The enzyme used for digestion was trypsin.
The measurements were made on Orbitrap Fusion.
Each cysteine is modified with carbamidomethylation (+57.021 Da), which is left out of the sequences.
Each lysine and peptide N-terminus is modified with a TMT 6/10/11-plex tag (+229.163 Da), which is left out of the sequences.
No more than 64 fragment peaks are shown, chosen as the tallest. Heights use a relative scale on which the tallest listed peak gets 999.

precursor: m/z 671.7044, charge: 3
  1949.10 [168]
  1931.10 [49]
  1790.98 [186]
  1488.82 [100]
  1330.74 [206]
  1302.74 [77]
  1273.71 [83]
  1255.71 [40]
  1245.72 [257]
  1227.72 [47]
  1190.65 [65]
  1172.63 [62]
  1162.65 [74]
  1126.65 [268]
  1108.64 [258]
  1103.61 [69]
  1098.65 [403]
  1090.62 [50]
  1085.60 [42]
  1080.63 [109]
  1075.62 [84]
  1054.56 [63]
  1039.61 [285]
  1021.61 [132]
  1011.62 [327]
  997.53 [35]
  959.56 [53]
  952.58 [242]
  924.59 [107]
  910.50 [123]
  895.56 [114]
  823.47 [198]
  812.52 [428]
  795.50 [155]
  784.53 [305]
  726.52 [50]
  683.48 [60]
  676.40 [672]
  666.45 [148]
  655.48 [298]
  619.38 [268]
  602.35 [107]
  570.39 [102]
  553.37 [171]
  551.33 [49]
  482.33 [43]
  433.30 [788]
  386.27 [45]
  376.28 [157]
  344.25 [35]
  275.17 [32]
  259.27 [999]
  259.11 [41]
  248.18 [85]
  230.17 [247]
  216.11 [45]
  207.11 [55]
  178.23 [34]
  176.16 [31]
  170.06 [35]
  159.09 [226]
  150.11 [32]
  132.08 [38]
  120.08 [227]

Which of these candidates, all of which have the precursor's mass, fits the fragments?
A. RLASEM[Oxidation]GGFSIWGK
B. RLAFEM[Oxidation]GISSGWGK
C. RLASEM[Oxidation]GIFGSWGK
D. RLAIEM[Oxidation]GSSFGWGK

Chosen: D (RLAIEM[Oxidation]GSSFGWGK). Matched b and y ion counts: 5 for A, 6 for B, 7 for C and 15 for D.

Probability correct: 99%
Peak identities: imm F 120.08, imm W 159.09, whole tag 230.17, y1+ 376.28, b1+ 386.27, y2+ 433.30, b2-NH3+ 482.33, b3-NH3+ 553.37, b3+ 570.39, y3-NH3+ 602.35, y3+ 619.38, a4+ 655.48, b4-NH3+ 666.45, y4+ 676.40, b4+ 683.48, a5+ 784.53, b5-NH3+ 795.50, b5+ 812.52, y5+ 823.47, b6-CH4SO+ 895.56, y6+ 910.50, b7-CH4SO+ 952.58, b6+ 959.56, y7+ 997.53, b8-CH4SO+ 1039.61, y8+ 1054.56, a8+ 1075.62, b8-H2O+ 1085.60, b8+ 1103.61, b9-CH4SO+ 1126.65, a9+ 1162.65, b9-H2O+ 1172.63, b9+ 1190.65, b10-CH4SO+ 1273.71, b11-CH4SO+ 1330.74